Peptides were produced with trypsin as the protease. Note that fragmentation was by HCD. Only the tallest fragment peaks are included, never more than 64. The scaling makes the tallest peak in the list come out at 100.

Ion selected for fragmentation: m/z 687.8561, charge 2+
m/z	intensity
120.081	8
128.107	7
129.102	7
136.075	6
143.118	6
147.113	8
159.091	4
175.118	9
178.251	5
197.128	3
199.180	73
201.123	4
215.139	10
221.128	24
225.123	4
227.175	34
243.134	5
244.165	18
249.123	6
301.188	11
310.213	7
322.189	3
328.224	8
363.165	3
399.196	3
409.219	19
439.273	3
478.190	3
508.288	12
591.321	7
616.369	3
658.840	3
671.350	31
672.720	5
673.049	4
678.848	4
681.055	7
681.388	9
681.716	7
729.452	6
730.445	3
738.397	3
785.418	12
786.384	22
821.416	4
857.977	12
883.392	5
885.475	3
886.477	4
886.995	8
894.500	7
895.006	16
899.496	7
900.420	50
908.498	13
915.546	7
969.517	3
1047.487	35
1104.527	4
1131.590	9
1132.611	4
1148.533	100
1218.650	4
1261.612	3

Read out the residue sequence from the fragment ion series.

The precursor has m/z 687.8561 and charge 2+, which gives a neutral mass of 1373.698 Da.

y series, read from the C-terminus, starting from water plus a proton (19.018):
y1 175.118: +156.100 = R
y2 322.189: +147.071 = F
y3 409.219: +87.030 = S
y4 508.288: +99.069 = V
y5 671.350: +163.062 = Y
y6 786.384: +115.034 = D
y7 900.420: +114.036 = N
y8 1047.487: +147.067 = F
y9 1148.533: +101.046 = T
y10 1261.612: +113.079 = L/I
End of the y ladder to MH+: 113.09 = L/I

b series, read from the N-terminus, beginning at a proton (1.007):
b2 227.175: +226.168 = a mass that would fit L/I + L/I
b3 328.224: +101.049 = T

LITFNDYVSFR matches; calculated mass 1373.698 Da. The ladders do not distinguish L from I.

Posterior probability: 99%
Ion assignments: y1 +R 175.12; y2 +F 322.19; y3 +S 409.22; y4 +V 508.29; y5 +Y 671.35; y6 +D 786.38; y7 +N 900.42; y8 +F 1047.49; y9 +T 1148.53; y10 +I 1261.61; b2 +LI 227.18; b3 +T 328.22; y7-NH3 883.39; b3-H2O 310.21; a2 199.18; prec-H2O++ 678.85; int IT-H2O 197.13; int IT 215.14; int TF-CO 221.13; int TF 249.12; int TFN 363.17; int TFND 478.19; immonium F 120.08; immonium Y 136.08